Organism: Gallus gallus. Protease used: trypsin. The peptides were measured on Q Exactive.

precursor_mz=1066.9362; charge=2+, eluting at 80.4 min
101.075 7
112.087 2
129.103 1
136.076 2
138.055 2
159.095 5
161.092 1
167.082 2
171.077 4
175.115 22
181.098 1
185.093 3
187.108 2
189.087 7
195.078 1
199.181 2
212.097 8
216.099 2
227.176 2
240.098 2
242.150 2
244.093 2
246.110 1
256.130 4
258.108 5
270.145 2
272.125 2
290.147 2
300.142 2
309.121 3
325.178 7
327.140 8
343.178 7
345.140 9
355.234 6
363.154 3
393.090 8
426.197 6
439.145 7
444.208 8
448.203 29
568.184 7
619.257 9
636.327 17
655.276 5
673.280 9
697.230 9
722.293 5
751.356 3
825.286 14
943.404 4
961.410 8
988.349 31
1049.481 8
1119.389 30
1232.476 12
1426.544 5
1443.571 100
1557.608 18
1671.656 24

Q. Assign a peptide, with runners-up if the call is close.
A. TSSSVNNPNLMYQEEC(+45.99)DR
ID confidence: 99%
Other candidates: none found

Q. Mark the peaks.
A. y2+ 290.147 | y3+ 439.145 | y4+ 568.184 | y5+ 697.230 | y6+ 825.286 | y7+ 988.349 | y8+ 1119.389 | y9+ 1232.476 | y11+ 1443.571 | y11++ 722.293 | y12+ 1557.608 | y13+ 1671.656 | b2+ 189.087 | b4+ 363.154 | y11-NH3+ 1426.544 | b2-H2O+ 171.077 | b3-H2O+ 258.108 | b4-H2O+ 345.140 | b5-H2O+ 444.208 | b7-NH3+ 673.280 | a2+ 161.092 | internal SV 187.108 | imm. R-NH3 112.087 | imm. Y 136.076